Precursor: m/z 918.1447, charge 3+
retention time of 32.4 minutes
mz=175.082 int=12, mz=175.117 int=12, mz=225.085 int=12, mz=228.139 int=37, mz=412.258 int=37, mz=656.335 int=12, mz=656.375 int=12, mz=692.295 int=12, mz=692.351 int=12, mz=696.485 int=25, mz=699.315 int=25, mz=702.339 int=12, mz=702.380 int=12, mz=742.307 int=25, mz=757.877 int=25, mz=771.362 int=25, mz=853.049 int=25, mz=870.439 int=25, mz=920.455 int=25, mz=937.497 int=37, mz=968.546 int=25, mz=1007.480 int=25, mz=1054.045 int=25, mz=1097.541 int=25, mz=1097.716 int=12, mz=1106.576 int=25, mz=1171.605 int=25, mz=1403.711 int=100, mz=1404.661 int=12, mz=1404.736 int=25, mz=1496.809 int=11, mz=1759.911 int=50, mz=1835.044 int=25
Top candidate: ALVQFSYAIGVAEPLSVHVDTYGTSK - 0.90
Formula: C126H194N30O39
Error: +0.1 ppm
Share of listed intensity explained: 46%
Backbone bonds with an ion: 10 of 25
Precursor neutral mass: 2751.412 Da
Stretches of unproven order: A1-Q4, Y7-I9, G10-E13, P14-S16, T21-K26
Peak labels: 412.258 -> b4; 656.335 -> y6; 757.877 -> y14-H2O++; 771.362 -> y7; 870.439 -> y8; 1007.480 -> y9; 1054.045 -> y20++; 1097.541 -> y21++; 1106.576 -> y10; 1403.711 -> y13; 1759.911 -> y17

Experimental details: Conditions of this sample: organism: Schwanniomyces etchellsii; strain: CECT 11406; material: yeast cells. Enzymatic digestion was performed using trypsin. The experiment used TripleTOF 6600+ as its mass spectrometer.